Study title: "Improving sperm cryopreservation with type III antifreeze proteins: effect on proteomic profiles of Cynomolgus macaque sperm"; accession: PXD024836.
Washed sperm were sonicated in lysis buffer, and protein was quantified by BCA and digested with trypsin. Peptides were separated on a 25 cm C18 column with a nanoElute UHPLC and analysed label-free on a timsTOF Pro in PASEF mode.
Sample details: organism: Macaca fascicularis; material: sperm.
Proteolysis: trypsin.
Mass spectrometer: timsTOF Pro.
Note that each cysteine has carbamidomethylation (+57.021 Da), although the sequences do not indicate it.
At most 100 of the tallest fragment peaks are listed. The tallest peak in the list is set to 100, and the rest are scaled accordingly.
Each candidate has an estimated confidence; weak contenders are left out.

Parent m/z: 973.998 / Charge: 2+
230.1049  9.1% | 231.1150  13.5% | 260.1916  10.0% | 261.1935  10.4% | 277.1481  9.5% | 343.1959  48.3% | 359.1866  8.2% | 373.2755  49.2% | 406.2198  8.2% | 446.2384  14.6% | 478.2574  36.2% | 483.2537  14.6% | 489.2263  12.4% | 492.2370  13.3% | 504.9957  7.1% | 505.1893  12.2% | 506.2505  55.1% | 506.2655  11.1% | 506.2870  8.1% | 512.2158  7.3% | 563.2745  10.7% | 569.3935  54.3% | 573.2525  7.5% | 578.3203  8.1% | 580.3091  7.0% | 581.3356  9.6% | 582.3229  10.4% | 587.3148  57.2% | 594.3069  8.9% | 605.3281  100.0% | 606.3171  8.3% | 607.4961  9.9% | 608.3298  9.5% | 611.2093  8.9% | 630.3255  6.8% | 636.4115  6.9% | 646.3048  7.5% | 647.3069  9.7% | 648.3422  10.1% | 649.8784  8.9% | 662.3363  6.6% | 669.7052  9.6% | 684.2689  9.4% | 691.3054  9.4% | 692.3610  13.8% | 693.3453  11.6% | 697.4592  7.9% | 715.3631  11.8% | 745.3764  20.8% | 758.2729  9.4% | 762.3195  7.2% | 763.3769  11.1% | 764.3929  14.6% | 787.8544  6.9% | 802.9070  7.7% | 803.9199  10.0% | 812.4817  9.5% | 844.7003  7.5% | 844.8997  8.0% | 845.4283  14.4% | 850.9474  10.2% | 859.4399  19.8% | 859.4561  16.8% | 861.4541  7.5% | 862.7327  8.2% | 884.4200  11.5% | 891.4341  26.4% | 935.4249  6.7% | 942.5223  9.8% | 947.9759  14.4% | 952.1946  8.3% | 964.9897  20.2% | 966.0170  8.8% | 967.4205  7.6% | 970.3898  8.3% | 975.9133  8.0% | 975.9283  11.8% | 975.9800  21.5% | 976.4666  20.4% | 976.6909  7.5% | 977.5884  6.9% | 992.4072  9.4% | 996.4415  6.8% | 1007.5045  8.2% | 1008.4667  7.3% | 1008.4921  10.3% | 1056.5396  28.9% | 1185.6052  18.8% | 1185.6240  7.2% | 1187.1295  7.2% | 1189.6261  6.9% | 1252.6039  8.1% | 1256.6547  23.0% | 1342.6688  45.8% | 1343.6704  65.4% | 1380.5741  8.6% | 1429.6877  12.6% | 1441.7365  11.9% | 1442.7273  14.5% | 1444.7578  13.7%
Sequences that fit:
1. TQLYVSAQDEDQPVLLK (0.99)
PTMs: none
Elemental formula: C86H139N21O30
Monoisotopic mass: 1945.9997 Da
Neutral mass: 1945.981 Da
Matched peaks:
y2: 260.1916
b3: 343.1959
y3: 373.2755
b4-NH3: 489.2263
b4: 506.2655
y5: 569.3935
b5-H2O: 587.3148
b5: 605.3281
b6: 692.3610
y6: 697.4592
b7-H2O: 745.3764
y14 2+: 802.9070
y7: 812.4817
y15-NH3 2+: 850.9474
y15 2+: 859.4561
b8: 891.4341
prec-H2O 2+: 964.9897
y9: 1056.5396
y12: 1342.6688
y12 13C: 1343.6704
y13: 1441.7365
y13 13C: 1442.7273